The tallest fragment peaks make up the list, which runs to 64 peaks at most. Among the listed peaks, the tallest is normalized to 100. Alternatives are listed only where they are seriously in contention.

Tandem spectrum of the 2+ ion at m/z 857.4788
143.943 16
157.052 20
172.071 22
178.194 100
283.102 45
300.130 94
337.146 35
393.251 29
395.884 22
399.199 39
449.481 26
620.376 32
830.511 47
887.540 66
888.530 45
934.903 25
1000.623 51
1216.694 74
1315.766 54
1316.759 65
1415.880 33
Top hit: GNQVVSELGPIVQFVK
Match confidence: 0.99
Intensity explained: 66% | Cleavages seen: 9 of 15 | Organism: Homo sapiens | Observed mass: 1712.943 Da | Cleavage: one end was not made by the enzyme | Residues whose order the peaks leave open: G1-N2, S6-E7, P10-I11, V12-Q13, F14-K16
What each peak is: 393.251 is y(3) +FVK | 620.376 is y(5) +VQ | 830.511 is y(7) +PI | 887.540 is y(8) +G | 1000.623 is y(9) +L | 1216.694 is y(11) +SE | 1315.766 is y(12) +V | 172.071 is b(2) +GN | 300.130 is b(3) +Q | 399.199 is b(4) +V | 283.102 is b(3)-NH3 | 1316.759 is y(12) 13C

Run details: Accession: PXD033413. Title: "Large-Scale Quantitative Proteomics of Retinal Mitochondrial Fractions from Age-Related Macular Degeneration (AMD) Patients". Derived from Homo sapiens. Experimental condition: material: retinal pigment epithelium, organelle-enriched fraction; clinical group: early AMD (Minnesota Grading System stage 2). Digestion: trypsin. Mass spectrometer: Orbitrap Fusion Lumos.